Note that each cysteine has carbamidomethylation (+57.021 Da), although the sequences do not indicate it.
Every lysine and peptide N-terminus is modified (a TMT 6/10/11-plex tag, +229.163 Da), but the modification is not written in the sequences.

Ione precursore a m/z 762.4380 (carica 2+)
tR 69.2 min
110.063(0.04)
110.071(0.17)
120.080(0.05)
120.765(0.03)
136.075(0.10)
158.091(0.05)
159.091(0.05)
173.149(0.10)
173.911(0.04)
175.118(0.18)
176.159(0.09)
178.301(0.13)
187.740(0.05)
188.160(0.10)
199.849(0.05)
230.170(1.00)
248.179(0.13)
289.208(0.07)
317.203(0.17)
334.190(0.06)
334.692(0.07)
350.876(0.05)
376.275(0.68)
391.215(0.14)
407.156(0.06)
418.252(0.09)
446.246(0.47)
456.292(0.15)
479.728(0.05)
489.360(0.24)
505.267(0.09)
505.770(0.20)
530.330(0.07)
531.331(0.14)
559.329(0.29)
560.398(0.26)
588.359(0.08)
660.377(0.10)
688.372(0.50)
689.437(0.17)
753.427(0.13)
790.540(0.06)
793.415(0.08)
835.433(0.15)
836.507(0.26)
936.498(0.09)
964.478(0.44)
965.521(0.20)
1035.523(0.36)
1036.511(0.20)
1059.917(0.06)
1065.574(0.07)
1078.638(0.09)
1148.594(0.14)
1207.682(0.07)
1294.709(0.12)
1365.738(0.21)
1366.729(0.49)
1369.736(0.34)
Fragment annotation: 376.275: y1, 489.360: y2, 560.398: y3, 689.437: y4, 836.507: y5, 1078.638: y7, 1207.682: y8, 317.203: b1, 446.246: b2, 559.329: b3, 688.372: b4, 835.433: b5, 964.478: b6, 1035.523: b7, 1148.594: b8, 289.208: a1, 418.252: a2, 531.331: a3, 660.377: a4, 753.427: precursor-H2O^2, 120.080: imm F, 230.170: intact tag
Proposed peptide: SELEFEALK
Confidence: 99%
Mods: only the fixed ones
Calculated mass: 1522.8649 Da
Intensity explained: 58%
Backbone bonds with an ion: 8 of 8
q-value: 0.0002
Species: Mus musculus
Precursor neutral mass: 1522.861 Da

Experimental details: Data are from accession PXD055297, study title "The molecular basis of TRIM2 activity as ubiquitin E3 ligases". The study's record names Homo sapiens and Mus musculus. Experimental condition: method: TMT isobaric labelling, high pH reversed-phase fractionation, nanoLC-MS/MS DDA; fraction: fraction 10. The proteins were cleaved with trypsin. For these spectra the fragmentation method was HCD.